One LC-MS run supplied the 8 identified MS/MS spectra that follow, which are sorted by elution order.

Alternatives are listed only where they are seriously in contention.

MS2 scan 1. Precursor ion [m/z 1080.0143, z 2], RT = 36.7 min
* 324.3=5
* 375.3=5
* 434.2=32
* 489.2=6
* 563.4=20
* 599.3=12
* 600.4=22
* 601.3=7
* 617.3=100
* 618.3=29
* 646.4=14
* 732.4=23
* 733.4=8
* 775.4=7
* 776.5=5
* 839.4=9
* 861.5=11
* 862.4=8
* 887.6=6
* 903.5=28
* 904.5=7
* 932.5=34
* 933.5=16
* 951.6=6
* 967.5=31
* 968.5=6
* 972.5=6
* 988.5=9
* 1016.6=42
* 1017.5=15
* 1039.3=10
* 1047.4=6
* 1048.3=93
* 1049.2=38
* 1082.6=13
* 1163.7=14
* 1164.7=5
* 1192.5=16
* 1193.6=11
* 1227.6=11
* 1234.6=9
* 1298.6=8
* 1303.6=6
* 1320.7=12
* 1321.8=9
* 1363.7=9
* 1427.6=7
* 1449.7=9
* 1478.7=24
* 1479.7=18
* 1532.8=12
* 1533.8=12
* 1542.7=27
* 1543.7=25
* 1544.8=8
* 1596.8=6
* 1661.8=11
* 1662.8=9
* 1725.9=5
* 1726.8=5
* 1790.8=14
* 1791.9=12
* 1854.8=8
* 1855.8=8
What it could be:
- (+304.21)-EEM(+15.99)EQLFAEDQGGVTR (prob. 99%)
Mods: an iTRAQ 8-plex tag on the N-terminus and oxidation on M3
Error: -0.7 ppm
Matched intensity: 53%
Protein: Thyroid hormone receptor interactor 11 (Trip11, A0A8I5ZKA2)
Peaks accounted for:
* 324.3=5 <?>
* 375.3=5 <y3>
* 434.2=32 <b1>
* 489.2=6 <y5>
* 563.4=20 <b2>
* 599.3=12 <y6-18>
* 600.4=22 <y6-17>
* 601.3=7 <y6-17 isotope>
* 617.3=100 <y6>
* 618.3=29 <y6 isotope>
* 646.4=14 <?>
* 732.4=23 <y7>
* 733.4=8 <y7 isotope>
* 775.4=7 <?>
* 776.5=5 <?>
* 839.4=9 <b4>
* 861.5=11 <y8>
* 862.4=8 <y8 isotope>
* 887.6=6 <?>
* 903.5=28 <?>
* 904.5=7 <?>
* 932.5=34 <y9>
* 933.5=16 <y9 isotope>
* 951.6=6 <?>
* 967.5=31 <b5>
* 968.5=6 <b5 isotope>
* 972.5=6 <?>
* 988.5=9 <?>
* 1016.6=42 <?>
* 1017.5=15 <?>
* 1039.3=10 <?>
* 1047.4=6 <?>
* 1048.3=93 <?>
* 1049.2=38 <?>
* 1082.6=13 <?>
* 1163.7=14 <?>
* 1164.7=5 <?>
* 1192.5=16 <y11>
* 1193.6=11 <y11 isotope>
* 1227.6=11 <b7>
* 1234.6=9 <?>
* 1298.6=8 <b8>
* 1303.6=6 <y12-17>
* 1320.7=12 <y12>
* 1321.8=9 <y12 isotope>
* 1363.7=9 <?>
* 1427.6=7 <b9>
* 1449.7=9 <y13>
* 1478.7=24 <?>
* 1479.7=18 <?>
* 1532.8=12 <?>
* 1533.8=12 <?>
* 1542.7=27 <b10>
* 1543.7=25 <b10 isotope>
* 1544.8=8 <?>
* 1596.8=6 <y14>
* 1661.8=11 <?>
* 1662.8=9 <?>
* 1725.9=5 <y15>
* 1726.8=5 <y15 isotope>
* 1790.8=14 <?>
* 1791.9=12 <?>
* 1854.8=8 <?>
* 1855.8=8 <?>

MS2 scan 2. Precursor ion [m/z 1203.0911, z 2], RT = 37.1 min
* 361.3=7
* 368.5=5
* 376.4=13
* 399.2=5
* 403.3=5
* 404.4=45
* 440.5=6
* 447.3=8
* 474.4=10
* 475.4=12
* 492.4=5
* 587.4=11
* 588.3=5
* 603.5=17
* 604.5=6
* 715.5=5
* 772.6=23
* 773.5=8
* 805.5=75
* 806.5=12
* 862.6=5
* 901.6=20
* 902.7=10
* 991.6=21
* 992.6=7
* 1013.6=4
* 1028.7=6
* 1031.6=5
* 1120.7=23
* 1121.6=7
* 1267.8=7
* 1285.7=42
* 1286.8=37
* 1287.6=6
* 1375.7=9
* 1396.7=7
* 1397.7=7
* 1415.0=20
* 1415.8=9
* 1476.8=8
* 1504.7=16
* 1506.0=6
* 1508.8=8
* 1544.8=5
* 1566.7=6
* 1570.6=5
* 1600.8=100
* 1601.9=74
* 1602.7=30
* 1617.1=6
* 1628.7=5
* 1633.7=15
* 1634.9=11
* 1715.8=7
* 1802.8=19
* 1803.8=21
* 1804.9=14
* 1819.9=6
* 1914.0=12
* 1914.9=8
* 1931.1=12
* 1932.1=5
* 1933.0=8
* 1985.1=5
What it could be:
- (+304.21)-VAQSDGEESPAEEGQLLGER (prob. 99%)
Mods: an iTRAQ 8-plex tag on the N-terminus
Error: +0.7 ppm
Matched intensity: 80%
Protein: Protein transport protein Sec31A (Sec31a, Q9Z2Q1)
Peaks accounted for:
* 361.3=7 <y3>
* 368.5=5 <?>
* 376.4=13 <a1>
* 399.2=5 <?>
* 403.3=5 <?>
* 404.4=45 <b1>
* 440.5=6 <?>
* 447.3=8 <a2>
* 474.4=10 <y4>
* 475.4=12 <b2>
* 492.4=5 <?>
* 587.4=11 <y5>
* 588.3=5 <y5 isotope>
* 603.5=17 <b3>
* 604.5=6 <b3 isotope>
* 715.5=5 <y6>
* 772.6=23 <y7 or y14^2>
* 773.5=8 <?>
* 805.5=75 <b5>
* 806.5=12 <b5 isotope>
* 862.6=5 <b6>
* 901.6=20 <y8>
* 902.7=10 <y8 isotope>
* 991.6=21 <b7>
* 992.6=7 <b7 isotope>
* 1013.6=4 <y9-17>
* 1028.7=6 <?>
* 1031.6=5 <?>
* 1120.7=23 <b8>
* 1121.6=7 <b8 isotope>
* 1267.8=7 <y12-18>
* 1285.7=42 <y12>
* 1286.8=37 <y12 isotope>
* 1287.6=6 <?>
* 1375.7=9 <b11>
* 1396.7=7 <y13-18>
* 1397.7=7 <?>
* 1415.0=20 <?>
* 1415.8=9 <?>
* 1476.8=8 <a12>
* 1504.7=16 <b12>
* 1506.0=6 <?>
* 1508.8=8 <?>
* 1544.8=5 <?>
* 1566.7=6 <?>
* 1570.6=5 <?>
* 1600.8=100 <y15>
* 1601.9=74 <y15 isotope>
* 1602.7=30 <?>
* 1617.1=6 <?>
* 1628.7=5 <?>
* 1633.7=15 <b13>
* 1634.9=11 <b13 isotope>
* 1715.8=7 <y16>
* 1802.8=19 <y17>
* 1803.8=21 <y17 isotope>
* 1804.9=14 <?>
* 1819.9=6 <?>
* 1914.0=12 <b16-18>
* 1914.9=8 <b16-18 isotope>
* 1931.1=12 <y18>
* 1932.1=5 <y18 isotope>
* 1933.0=8 <?>
* 1985.1=5 <?>

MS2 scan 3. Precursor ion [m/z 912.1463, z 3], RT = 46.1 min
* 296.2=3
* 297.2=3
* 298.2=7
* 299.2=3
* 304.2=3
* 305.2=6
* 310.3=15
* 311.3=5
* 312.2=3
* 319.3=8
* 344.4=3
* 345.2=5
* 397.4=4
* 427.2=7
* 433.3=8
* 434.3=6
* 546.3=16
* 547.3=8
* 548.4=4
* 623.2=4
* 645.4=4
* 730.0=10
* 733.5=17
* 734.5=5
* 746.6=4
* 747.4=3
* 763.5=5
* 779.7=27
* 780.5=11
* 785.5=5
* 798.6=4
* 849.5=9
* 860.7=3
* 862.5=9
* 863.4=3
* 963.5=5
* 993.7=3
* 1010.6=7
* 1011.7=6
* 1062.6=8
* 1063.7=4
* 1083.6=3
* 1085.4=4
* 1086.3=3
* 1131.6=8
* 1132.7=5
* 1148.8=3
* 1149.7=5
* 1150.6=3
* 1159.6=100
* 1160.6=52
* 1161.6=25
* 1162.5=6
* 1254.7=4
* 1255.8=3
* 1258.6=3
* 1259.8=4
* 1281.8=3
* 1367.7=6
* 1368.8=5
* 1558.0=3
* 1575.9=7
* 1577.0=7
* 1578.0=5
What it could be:
- (+304.21)-TDADQQVSILTVPAEEPGSFAVR (prob. 90%)
Mods: an iTRAQ 8-plex tag on the N-terminus
Error: +1.6 ppm
Matched intensity: 51%
Protein: Rab proteins geranylgeranyltransferase component A (Chm, G3V607)
Peaks accounted for:
* 296.2=3 <?>
* 297.2=3 <?>
* 298.2=7 <?>
* 299.2=3 <?>
* 304.2=3 <?>
* 305.2=6 <?>
* 310.3=15 <?>
* 311.3=5 <?>
* 312.2=3 <?>
* 319.3=8 <?>
* 344.4=3 <?>
* 345.2=5 <y3>
* 397.4=4 <?>
* 427.2=7 <?>
* 433.3=8 <?>
* 434.3=6 <?>
* 546.3=16 <?>
* 547.3=8 <?>
* 548.4=4 <?>
* 623.2=4 <?>
* 645.4=4 <?>
* 730.0=10 <b11-18^2>
* 733.5=17 <y7>
* 734.5=5 <y7 isotope>
* 746.6=4 <?>
* 747.4=3 <?>
* 763.5=5 <?>
* 779.7=27 <b12-18^2>
* 780.5=11 <?>
* 785.5=5 <?>
* 798.6=4 <?>
* 849.5=9 <?>
* 860.7=3 <?>
* 862.5=9 <y8>
* 863.4=3 <y8 isotope>
* 963.5=5 <b6>
* 993.7=3 <?>
* 1010.6=7 <?>
* 1011.7=6 <?>
* 1062.6=8 <y10 or b7>
* 1063.7=4 <?>
* 1083.6=3 <?>
* 1085.4=4 <?>
* 1086.3=3 <?>
* 1131.6=8 <b8-18>
* 1132.7=5 <?>
* 1148.8=3 <?>
* 1149.7=5 <b8>
* 1150.6=3 <b8 isotope>
* 1159.6=100 <y11>
* 1160.6=52 <y11 isotope>
* 1161.6=25 <?>
* 1162.5=6 <?>
* 1254.7=4 <?>
* 1255.8=3 <?>
* 1258.6=3 <y12>
* 1259.8=4 <?>
* 1281.8=3 <?>
* 1367.7=6 <?>
* 1368.8=5 <?>
* 1558.0=3 <b12-18>
* 1575.9=7 <b12>
* 1577.0=7 <b12 isotope>
* 1578.0=5 <?>

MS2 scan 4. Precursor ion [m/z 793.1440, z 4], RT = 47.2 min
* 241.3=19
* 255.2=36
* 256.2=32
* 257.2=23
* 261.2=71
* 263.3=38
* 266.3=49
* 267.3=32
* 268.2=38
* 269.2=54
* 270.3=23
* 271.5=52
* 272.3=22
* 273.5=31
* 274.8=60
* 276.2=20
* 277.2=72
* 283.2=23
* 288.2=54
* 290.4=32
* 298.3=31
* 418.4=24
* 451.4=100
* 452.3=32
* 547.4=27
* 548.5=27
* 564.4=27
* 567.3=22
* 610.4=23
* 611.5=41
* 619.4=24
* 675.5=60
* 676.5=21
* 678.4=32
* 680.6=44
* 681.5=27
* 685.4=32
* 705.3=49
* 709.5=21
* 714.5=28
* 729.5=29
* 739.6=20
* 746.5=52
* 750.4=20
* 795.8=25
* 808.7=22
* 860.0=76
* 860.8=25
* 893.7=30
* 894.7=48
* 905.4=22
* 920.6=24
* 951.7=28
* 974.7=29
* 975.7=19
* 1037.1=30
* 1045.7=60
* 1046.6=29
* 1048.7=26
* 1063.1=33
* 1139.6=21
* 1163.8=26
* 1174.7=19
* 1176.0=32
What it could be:
- (+304.21)-LQEALDAEM(+15.99)LEDEAGVGGAGPGGAC(+57.02)K(+304.21) (prob. 90%)
Mods: an iTRAQ 8-plex tag on the N-terminus, oxidation on M9, carbamidomethylation on C25 and an iTRAQ 8-plex tag on K26
Error: -1.9 ppm
Matched intensity: 26%
Protein: Heterogeneous nuclear ribonucleoprotein U-like protein 2 (Hnrnpul2, A6HZV0)
Peaks accounted for:
* 241.3=19 <?>
* 255.2=36 <?>
* 256.2=32 <?>
* 257.2=23 <?>
* 261.2=71 <?>
* 263.3=38 <?>
* 266.3=49 <?>
* 267.3=32 <?>
* 268.2=38 <?>
* 269.2=54 <?>
* 270.3=23 <?>
* 271.5=52 <?>
* 272.3=22 <?>
* 273.5=31 <?>
* 274.8=60 <?>
* 276.2=20 <?>
* 277.2=72 <?>
* 283.2=23 <?>
* 288.2=54 <?>
* 290.4=32 <?>
* 298.3=31 <?>
* 418.4=24 <b1>
* 451.4=100 <y1>
* 452.3=32 <y1 isotope>
* 547.4=27 <?>
* 548.5=27 <?>
* 564.4=27 <?>
* 567.3=22 <?>
* 610.4=23 <?>
* 611.5=41 <y2>
* 619.4=24 <?>
* 675.5=60 <b3>
* 676.5=21 <b3 isotope>
* 678.4=32 <?>
* 680.6=44 <?>
* 681.5=27 <?>
* 685.4=32 <?>
* 705.3=49 <?>
* 709.5=21 <?>
* 714.5=28 <?>
* 729.5=29 <b4-17>
* 739.6=20 <y4>
* 746.5=52 <b4 or y14^2>
* 750.4=20 <?>
* 795.8=25 <?>
* 808.7=22 <?>
* 860.0=76 <?>
* 860.8=25 <?>
* 893.7=30 <y6>
* 894.7=48 <?>
* 905.4=22 <?>
* 920.6=24 <?>
* 951.7=28 <?>
* 974.7=29 <b6>
* 975.7=19 <b6 isotope>
* 1037.1=30 <?>
* 1045.7=60 <b7>
* 1046.6=29 <?>
* 1048.7=26 <?>
* 1063.1=33 <y19^2>
* 1139.6=21 <?>
* 1163.8=26 <?>
* 1174.7=19 <b8>
* 1176.0=32 <?>

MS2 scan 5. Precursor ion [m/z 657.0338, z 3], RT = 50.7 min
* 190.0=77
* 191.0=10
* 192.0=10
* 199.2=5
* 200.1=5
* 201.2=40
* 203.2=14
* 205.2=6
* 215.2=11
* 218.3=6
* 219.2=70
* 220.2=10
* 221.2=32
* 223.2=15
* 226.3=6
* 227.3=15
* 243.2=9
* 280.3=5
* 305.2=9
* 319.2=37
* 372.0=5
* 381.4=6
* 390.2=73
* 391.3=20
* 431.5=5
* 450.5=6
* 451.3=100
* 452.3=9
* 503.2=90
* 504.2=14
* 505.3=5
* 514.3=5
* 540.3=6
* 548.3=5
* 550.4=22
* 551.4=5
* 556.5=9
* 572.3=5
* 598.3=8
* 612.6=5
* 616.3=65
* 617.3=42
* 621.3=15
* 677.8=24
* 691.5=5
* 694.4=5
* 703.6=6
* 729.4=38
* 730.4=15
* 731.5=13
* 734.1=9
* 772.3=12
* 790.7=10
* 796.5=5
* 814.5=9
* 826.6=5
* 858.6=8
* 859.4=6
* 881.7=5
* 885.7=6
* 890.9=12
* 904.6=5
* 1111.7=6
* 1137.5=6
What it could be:
- (+42.01)-M(+15.99)EALILEPSLYTVK(+304.21) (prob. 99%)
Mods: acetylation on the N-terminus, oxidation on M1 and an iTRAQ 8-plex tag on K14
Error: -0.0 ppm
Matched intensity: 61%
Protein: Coatomer subunit zeta (Copz1, A0A8I6A7F9)
Peaks accounted for:
* 190.0=77 <b1>
* 191.0=10 <?>
* 192.0=10 <?>
* 199.2=5 <?>
* 200.1=5 <?>
* 201.2=40 <?>
* 203.2=14 <?>
* 205.2=6 <?>
* 215.2=11 <?>
* 218.3=6 <?>
* 219.2=70 <?>
* 220.2=10 <?>
* 221.2=32 <?>
* 223.2=15 <?>
* 226.3=6 <y1^2>
* 227.3=15 <?>
* 243.2=9 <?>
* 280.3=5 <?>
* 305.2=9 <?>
* 319.2=37 <b2>
* 372.0=5 <b3-18>
* 381.4=6 <?>
* 390.2=73 <b3>
* 391.3=20 <b3 isotope>
* 431.5=5 <?>
* 450.5=6 <?>
* 451.3=100 <y1>
* 452.3=9 <y1 isotope>
* 503.2=90 <b4>
* 504.2=14 <b4 isotope>
* 505.3=5 <?>
* 514.3=5 <?>
* 540.3=6 <?>
* 548.3=5 <?>
* 550.4=22 <y2>
* 551.4=5 <y2 isotope>
* 556.5=9 <y7^2>
* 572.3=5 <?>
* 598.3=8 <b5-18>
* 612.6=5 <?>
* 616.3=65 <b5>
* 617.3=42 <?>
* 621.3=15 <y8^2>
* 677.8=24 <y9^2>
* 691.5=5 <?>
* 694.4=5 <?>
* 703.6=6 <?>
* 729.4=38 <b6>
* 730.4=15 <b6 isotope>
* 731.5=13 <?>
* 734.1=9 <y10^2>
* 772.3=12 <?>
* 790.7=10 <y11^2>
* 796.5=5 <y4-18>
* 814.5=9 <y4>
* 826.6=5 <?>
* 858.6=8 <?>
* 859.4=6 <?>
* 881.7=5 <?>
* 885.7=6 <?>
* 890.9=12 <y13^2>
* 904.6=5 <?>
* 1111.7=6 <y7>
* 1137.5=6 <?>

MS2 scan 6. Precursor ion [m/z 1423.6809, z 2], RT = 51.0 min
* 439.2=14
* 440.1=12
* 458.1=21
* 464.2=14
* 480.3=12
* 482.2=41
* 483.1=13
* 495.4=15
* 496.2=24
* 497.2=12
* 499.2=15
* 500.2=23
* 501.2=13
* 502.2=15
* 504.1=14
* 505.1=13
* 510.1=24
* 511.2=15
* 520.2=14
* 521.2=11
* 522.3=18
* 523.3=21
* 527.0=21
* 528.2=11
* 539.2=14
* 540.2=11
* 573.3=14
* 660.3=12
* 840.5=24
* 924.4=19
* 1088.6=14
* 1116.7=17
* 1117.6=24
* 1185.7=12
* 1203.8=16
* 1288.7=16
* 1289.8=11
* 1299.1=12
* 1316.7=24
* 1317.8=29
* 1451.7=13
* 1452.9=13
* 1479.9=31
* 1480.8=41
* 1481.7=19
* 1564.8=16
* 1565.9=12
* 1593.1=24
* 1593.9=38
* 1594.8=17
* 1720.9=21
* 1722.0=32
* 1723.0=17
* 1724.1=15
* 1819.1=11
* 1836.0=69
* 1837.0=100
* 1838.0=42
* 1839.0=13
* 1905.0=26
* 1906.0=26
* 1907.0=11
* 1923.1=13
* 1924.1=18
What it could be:
- (+304.21)-TYRDYLSLYLQDSPEAC(+57.02)DYGL (prob. 90%)
Mods: an iTRAQ 8-plex tag on the N-terminus and carbamidomethylation on C17
Error: +1.7 ppm
Matched intensity: 29%
Protein: Glutathione S-transferase omega-1 (Gsto1, Q9Z339)
Peaks accounted for:
* 439.2=14 <?>
* 440.1=12 <?>
* 458.1=21 <?>
* 464.2=14 <?>
* 480.3=12 <?>
* 482.2=41 <?>
* 483.1=13 <?>
* 495.4=15 <?>
* 496.2=24 <?>
* 497.2=12 <?>
* 499.2=15 <?>
* 500.2=23 <?>
* 501.2=13 <?>
* 502.2=15 <?>
* 504.1=14 <?>
* 505.1=13 <?>
* 510.1=24 <?>
* 511.2=15 <?>
* 520.2=14 <?>
* 521.2=11 <?>
* 522.3=18 <?>
* 523.3=21 <?>
* 527.0=21 <?>
* 528.2=11 <?>
* 539.2=14 <?>
* 540.2=11 <?>
* 573.3=14 <?>
* 660.3=12 <?>
* 840.5=24 <b4>
* 924.4=19 <y8>
* 1088.6=14 <a6>
* 1116.7=17 <b6>
* 1117.6=24 <?>
* 1185.7=12 <b7-18>
* 1203.8=16 <b7>
* 1288.7=16 <a8>
* 1289.8=11 <?>
* 1299.1=12 <?>
* 1316.7=24 <b8>
* 1317.8=29 <?>
* 1451.7=13 <a9>
* 1452.9=13 <?>
* 1479.9=31 <b9>
* 1480.8=41 <?>
* 1481.7=19 <?>
* 1564.8=16 <?>
* 1565.9=12 <?>
* 1593.1=24 <b10>
* 1593.9=38 <?>
* 1594.8=17 <?>
* 1720.9=21 <b11>
* 1722.0=32 <?>
* 1723.0=17 <?>
* 1724.1=15 <?>
* 1819.1=11 <?>
* 1836.0=69 <b12>
* 1837.0=100 <?>
* 1838.0=42 <?>
* 1839.0=13 <?>
* 1905.0=26 <b13-18>
* 1906.0=26 <b13-18 isotope>
* 1907.0=11 <?>
* 1923.1=13 <b13>
* 1924.1=18 <b13 isotope>

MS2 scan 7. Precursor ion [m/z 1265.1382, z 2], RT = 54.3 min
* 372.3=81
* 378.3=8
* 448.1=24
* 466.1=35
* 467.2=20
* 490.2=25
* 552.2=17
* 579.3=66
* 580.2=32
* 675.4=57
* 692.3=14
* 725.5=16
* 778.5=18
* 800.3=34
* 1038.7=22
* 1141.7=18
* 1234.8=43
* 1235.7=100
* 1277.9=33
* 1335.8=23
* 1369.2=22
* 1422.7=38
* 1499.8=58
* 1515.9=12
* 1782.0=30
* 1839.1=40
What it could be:
- (+42.01)-M(+15.99)EFLLGNPFSTPVGQC(+57.02)LEK(+304.21) (prob. 90%)
Mods: acetylation on the N-terminus, oxidation on M1, carbamidomethylation on C16 and an iTRAQ 8-plex tag on K19
Error: +0.8 ppm
Matched intensity: 34%
Protein: Target of myb1 like 2 membrane trafficking protein (Tom1l2, A0A8I5ZP70)
Peaks accounted for:
* 372.3=81 <?>
* 378.3=8 <?>
* 448.1=24 <b3-18>
* 466.1=35 <b3>
* 467.2=20 <?>
* 490.2=25 <?>
* 552.2=17 <?>
* 579.3=66 <b4>
* 580.2=32 <b4 isotope>
* 675.4=57 <?>
* 692.3=14 <b5>
* 725.5=16 <?>
* 778.5=18 <?>
* 800.3=34 <?>
* 1038.7=22 <y6>
* 1141.7=18 <?>
* 1234.8=43 <y8>
* 1235.7=100 <?>
* 1277.9=33 <?>
* 1335.8=23 <y9>
* 1369.2=22 <?>
* 1422.7=38 <y10>
* 1499.8=58 <?>
* 1515.9=12 <?>
* 1782.0=30 <?>
* 1839.1=40 <?>

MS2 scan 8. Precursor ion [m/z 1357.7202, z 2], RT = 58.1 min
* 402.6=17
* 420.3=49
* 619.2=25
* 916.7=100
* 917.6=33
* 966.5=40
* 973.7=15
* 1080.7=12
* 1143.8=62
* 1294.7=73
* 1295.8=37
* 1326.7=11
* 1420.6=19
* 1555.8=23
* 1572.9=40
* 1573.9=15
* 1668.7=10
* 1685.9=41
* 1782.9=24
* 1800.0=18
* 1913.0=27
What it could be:
- (+304.21)-DAQALLLLYDITNQSSFDNIR (prob. 90%)
Mods: an iTRAQ 8-plex tag on the N-terminus
Error: +1.1 ppm
Matched intensity: 77%
Protein: small monomeric GTPase (Rab37, A0A8I6ALE4)
Peaks accounted for:
* 402.6=17 <y3>
* 420.3=49 <b1>
* 619.2=25 <b3>
* 916.7=100 <b6>
* 917.6=33 <b6 isotope>
* 966.5=40 <y8>
* 973.7=15 <?>
* 1080.7=12 <y9>
* 1143.8=62 <?>
* 1294.7=73 <y11>
* 1295.8=37 <y11 isotope>
* 1326.7=11 <?>
* 1420.6=19 <b10>
* 1555.8=23 <y13-17>
* 1572.9=40 <y13>
* 1573.9=15 <y13 isotope>
* 1668.7=10 <y14-17>
* 1685.9=41 <y14>
* 1782.9=24 <?>
* 1800.0=18 <?>
* 1913.0=27 <?>

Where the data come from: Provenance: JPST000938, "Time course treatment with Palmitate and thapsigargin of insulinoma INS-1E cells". The sample under study is from Rattus rattus. Sample details: material: INS-1E insulinoma cells; strain: INS-1E. Digestion was done with trypsin. Mass spectrometer LTQ Orbitrap Velos, fragmentation CID. MS2 resolution: low (0.5 m/z tolerance).